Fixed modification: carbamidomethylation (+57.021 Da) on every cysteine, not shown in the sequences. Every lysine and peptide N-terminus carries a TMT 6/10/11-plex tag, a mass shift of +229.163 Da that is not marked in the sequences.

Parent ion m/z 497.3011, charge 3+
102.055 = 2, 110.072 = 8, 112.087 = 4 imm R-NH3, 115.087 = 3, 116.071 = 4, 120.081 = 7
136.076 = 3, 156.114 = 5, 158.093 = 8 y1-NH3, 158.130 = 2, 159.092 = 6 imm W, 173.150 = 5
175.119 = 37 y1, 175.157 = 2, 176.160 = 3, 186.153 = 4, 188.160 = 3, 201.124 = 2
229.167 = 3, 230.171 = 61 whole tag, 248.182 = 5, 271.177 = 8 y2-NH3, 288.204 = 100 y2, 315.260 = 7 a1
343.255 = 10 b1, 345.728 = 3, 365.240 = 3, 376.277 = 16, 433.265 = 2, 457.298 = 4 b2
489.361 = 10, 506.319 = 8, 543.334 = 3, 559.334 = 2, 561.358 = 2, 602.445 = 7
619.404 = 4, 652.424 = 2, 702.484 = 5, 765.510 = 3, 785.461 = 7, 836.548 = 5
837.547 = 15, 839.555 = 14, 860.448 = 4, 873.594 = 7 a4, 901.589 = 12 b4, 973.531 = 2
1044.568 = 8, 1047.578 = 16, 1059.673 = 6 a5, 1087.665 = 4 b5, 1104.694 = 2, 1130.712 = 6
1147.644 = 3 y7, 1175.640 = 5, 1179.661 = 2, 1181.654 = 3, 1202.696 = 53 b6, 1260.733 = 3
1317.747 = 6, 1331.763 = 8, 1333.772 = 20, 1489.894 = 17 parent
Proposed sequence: LNSKWDLR, very high
Mods: only the fixed ones | Calculated monoisotopic mass: 1488.8818 Da | Precursor mass error: -0.2 ppm | Share of listed intensity explained: 58% | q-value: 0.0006 | Protein: T-complex protein 1 subunit theta (CCT8, P50990) | Neutral mass: 1488.881 Da

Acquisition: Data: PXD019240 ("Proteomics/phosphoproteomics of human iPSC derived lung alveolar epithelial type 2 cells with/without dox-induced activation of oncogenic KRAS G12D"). Sample source (organism): Homo sapiens. Recorded for this sample: strain: iPSC line with NKX2-1 GFP and SFTPC tdTomato reporters; material: iPSC-derived alveolar epithelial type 2 cells; genotype: doxycycline-inducible KRAS G12D in AAVS1; extract: whole proteome; tmt mix: doxycycline vs vehicle. Proteolysis: trypsin. The data come from Q Exactive HF-X. Multiply charged fragments may be listed at their singly charged m/z, since the data were charge-deconvoluted.